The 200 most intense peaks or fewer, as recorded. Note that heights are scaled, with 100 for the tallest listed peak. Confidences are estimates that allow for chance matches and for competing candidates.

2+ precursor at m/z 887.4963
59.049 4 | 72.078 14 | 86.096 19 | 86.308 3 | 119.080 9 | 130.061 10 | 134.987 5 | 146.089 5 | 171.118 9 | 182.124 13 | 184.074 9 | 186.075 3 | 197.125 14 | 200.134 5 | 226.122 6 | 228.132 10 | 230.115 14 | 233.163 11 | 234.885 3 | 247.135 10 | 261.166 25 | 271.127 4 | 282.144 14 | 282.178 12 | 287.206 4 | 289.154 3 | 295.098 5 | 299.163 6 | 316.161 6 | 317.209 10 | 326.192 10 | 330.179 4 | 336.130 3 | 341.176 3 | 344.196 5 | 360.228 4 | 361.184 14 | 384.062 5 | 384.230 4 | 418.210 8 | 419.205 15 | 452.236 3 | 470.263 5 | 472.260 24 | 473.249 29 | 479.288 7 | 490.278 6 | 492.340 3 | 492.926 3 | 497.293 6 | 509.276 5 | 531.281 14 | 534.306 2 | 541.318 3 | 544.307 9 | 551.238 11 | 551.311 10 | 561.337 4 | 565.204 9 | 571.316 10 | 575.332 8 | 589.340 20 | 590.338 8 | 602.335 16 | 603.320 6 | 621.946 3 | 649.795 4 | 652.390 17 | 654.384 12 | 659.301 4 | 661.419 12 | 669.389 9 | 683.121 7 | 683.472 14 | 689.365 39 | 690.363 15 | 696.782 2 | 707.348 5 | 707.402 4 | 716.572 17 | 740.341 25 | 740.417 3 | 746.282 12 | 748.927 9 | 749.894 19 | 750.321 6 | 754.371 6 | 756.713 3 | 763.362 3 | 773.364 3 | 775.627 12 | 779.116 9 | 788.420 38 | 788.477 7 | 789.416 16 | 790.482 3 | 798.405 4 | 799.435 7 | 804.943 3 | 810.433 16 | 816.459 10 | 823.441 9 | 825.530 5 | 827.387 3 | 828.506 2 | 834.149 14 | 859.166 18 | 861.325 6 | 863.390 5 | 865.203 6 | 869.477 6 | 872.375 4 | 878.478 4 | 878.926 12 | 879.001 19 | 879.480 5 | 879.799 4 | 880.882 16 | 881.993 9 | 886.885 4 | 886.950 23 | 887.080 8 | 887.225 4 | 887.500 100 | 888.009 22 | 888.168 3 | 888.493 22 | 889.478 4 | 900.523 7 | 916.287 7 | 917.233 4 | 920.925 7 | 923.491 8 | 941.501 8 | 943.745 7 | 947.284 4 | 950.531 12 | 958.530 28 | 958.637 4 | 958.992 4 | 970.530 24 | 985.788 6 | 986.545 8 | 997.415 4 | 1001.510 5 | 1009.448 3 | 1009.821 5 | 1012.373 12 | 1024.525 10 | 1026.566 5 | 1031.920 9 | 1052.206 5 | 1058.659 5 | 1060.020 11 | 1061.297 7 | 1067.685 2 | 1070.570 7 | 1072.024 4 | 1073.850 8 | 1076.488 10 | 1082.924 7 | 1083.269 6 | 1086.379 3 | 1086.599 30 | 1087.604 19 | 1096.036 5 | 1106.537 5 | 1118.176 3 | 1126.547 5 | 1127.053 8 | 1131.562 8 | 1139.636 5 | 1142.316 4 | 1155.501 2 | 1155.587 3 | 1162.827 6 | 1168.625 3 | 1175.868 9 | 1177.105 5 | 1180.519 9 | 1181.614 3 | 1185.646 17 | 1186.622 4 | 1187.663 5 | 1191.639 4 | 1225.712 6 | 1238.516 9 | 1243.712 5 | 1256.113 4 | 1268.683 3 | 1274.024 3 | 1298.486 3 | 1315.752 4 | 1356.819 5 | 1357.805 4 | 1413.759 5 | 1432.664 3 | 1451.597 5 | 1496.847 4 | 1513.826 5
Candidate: FLTQVVQAVVSAIGADR [almost certain, 99%]
Molecular formula: C79H132N22O24 | Theoretical neutral mass: 1772.9785 Da | Mass error: -0.2 ppm | Share of listed intensity explained: 33% | Cleavages seen: 10 of 16 | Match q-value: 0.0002 | Precursor neutral mass: 1772.978 Da | Residues whose order the peaks leave open: F1-L2, T3-V5, A8-V9, A15-R17
Ions assigned: Imm-V = 72.078 | Imm-L/I = 86.096 | a2+ = 233.163 | b3-H2O+ = 344.196 | y3+ = 361.184 | y4+ = 418.210 | b4-H2O+ = 472.260 | b4-NH3+ = 473.249 | y5+ = 531.281 | a5+ = 561.337 | b5-H2O+ = 571.316 | b5+ = 589.340 | y6+ = 602.335 | y7+ = 689.365 | y7+ 13C = 690.363 | y8+ = 788.420 | y8+ 13C = 789.416 | b7-NH3+ = 799.435 | y16-H2O++ = 804.943 | b7+ = 816.459 | b8-H2O+ = 869.477 | parent-H2O++ = 878.478 | parent-NH3++ = 879.001 | parent++ = 887.500 | parent++ 13C = 888.009 | y10-NH3+ = 941.501 | y10+ = 958.530 | y11+ = 1086.599 | y11+ 13C = 1087.604 | y12-NH3+ = 1168.625 | y12+ = 1185.646 | b12-H2O+ = 1225.712 | b12+ = 1243.712 | y15+ = 1513.826

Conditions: Biological source: Morus alba. The sample: material: suspension culture cells; extract: total protein, phenol extraction, tryptic digest; time: 48 h. Enzyme: trypsin. Spectra were acquired by CID fragmentation; the instrument was 6550 iFunnel Q-TOF LC/MS.